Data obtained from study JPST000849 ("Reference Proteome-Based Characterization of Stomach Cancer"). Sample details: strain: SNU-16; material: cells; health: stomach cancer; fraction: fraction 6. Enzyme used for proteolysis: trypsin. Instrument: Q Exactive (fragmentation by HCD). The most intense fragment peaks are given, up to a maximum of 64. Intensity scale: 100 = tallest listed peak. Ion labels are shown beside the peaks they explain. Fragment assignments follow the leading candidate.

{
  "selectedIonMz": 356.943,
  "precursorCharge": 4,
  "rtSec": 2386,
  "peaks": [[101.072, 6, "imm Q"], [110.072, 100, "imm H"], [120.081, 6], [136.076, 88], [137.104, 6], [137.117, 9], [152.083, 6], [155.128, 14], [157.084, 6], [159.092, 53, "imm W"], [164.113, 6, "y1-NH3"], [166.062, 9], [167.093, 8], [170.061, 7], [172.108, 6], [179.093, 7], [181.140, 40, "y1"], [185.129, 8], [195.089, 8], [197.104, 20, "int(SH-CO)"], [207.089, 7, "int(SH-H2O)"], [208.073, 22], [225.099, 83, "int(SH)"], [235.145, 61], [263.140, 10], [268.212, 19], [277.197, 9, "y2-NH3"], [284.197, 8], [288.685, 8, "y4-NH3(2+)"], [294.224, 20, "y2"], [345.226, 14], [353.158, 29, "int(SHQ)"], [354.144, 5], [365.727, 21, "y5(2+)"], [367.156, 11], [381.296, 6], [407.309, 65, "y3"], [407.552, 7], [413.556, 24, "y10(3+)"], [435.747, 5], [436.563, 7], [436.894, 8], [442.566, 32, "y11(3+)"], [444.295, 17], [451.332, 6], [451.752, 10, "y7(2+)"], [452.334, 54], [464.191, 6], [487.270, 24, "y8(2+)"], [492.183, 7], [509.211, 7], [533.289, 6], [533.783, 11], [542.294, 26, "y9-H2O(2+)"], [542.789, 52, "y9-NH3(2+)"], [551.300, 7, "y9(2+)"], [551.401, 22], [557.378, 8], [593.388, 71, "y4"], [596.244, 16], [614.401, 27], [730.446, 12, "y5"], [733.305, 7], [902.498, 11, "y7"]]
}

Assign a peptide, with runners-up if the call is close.
  VSHQAGDHWLIR[+6.0201] - 0.99